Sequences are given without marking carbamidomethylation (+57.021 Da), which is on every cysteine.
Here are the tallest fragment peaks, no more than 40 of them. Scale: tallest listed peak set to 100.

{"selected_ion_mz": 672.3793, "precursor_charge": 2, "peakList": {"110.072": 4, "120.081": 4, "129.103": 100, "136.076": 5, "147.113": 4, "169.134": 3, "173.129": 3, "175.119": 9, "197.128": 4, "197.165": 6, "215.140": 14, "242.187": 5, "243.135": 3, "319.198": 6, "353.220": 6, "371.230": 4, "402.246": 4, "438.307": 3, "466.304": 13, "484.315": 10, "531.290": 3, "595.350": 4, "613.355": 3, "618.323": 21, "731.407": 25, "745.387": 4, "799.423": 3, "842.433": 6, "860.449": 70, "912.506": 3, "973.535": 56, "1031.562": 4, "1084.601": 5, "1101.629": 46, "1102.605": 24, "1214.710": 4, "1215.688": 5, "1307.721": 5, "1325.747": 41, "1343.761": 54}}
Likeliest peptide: EIKIEISELNR - very high, 99%
Modifications: none | Chemical formula: C58H102N16O20 | Backbone bonds with an ion: 9 of 10 | From protein: Keratin, type II cytoskeletal 2 epidermal (KRT2, P35908) | Residues: 391-401 | Taxon: Homo sapiens | Measured neutral mass: 1342.744 Da
Assignments:
mz,ion
175.119,y1
215.140,a2
242.187,internal-IK
243.135,b2
353.220,b3-H2O
371.230,b3
402.246,y3
466.304,b4-H2O
484.315,b4
531.290,y4
595.350,b5-H2O
613.355,b5
618.323,y5
731.407,y6
842.433,y7-H2O
860.449,y7
973.535,y8
1084.601,y9-NH3
1101.629,y9
1214.710,y10
1343.761,precursor

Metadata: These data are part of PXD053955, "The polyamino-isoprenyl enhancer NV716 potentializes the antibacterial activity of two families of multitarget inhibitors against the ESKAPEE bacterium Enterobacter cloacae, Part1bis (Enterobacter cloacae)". Species of origin: Enterobacter cloacae. Conditions of this sample: strain: ATCC 23355; material: cell lysate; extract: streptavidin enrichment of click-labelled proteins. The proteins had been digested by trypsin. The data come from Q Exactive Plus. Peaks come from MaxQuant's processed lists, in which most multiply charged fragments are given as 1+.